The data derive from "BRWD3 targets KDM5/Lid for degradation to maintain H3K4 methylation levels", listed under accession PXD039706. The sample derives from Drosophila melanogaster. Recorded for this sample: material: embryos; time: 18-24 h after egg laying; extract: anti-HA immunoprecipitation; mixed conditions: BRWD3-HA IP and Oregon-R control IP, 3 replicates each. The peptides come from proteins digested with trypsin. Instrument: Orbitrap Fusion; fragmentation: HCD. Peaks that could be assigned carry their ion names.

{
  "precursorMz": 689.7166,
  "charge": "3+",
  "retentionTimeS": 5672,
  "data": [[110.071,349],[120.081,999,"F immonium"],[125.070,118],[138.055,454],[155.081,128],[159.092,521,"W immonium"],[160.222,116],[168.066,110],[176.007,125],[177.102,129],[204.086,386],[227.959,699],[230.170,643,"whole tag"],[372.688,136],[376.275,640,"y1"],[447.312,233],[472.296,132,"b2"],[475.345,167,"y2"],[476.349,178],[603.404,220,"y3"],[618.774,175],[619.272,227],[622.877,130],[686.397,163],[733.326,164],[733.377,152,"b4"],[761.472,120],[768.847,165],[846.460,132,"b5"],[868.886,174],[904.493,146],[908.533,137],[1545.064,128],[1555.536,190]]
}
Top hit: (tmt)-EIC(cam)TLGFDLWQVK(tmt)
Probability: 99%
PTMs: a TMT 6/10/11-plex tag on the N-terminus, carbamidomethylation on C3 and a TMT 6/10/11-plex tag on K13; Calculated monoisotopic mass: 2066.1276 Da; Mass error: +0.2 ppm; Bond coverage: 6 of 12; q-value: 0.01; Protein match: Calreticulin (Calr, P29413); Protein positions: 310-322; Observed mass: 2066.128 Da